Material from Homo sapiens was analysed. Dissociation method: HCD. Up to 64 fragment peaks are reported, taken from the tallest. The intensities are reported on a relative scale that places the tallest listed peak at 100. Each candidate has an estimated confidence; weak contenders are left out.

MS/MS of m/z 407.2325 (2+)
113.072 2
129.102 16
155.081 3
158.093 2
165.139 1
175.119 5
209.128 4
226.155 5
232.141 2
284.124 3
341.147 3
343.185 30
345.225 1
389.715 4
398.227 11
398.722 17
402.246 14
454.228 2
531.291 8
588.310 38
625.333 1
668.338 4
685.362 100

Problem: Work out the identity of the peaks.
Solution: 175.119: y1, 232.141: y2, 345.225: y3, 402.246: y4, 531.291: y5, 588.310: y6, 685.362: y7, 343.185: y7 2+, 226.155: b2, 158.093: y1-NH3, 668.338: y7-NH3, 209.128: b2-NH3, 398.227: prec-H2O 2+, 398.722: prec-NH3 2+, 155.081: internal PG, 284.124: internal PGE, 341.147: internal PGEG, 454.228: internal PGEGI

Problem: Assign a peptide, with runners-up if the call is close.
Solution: KPGEGIGR
Probability correct: 99%

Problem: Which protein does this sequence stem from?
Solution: G-patch domain and KOW motifs-containing protein (GPKOW, Q92917), residues 178 to 185.

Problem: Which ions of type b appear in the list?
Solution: b2.

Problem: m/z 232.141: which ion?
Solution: The annotation at m/z 232.141 is y2, which stands for the last 2 residues (GR), charge 1+.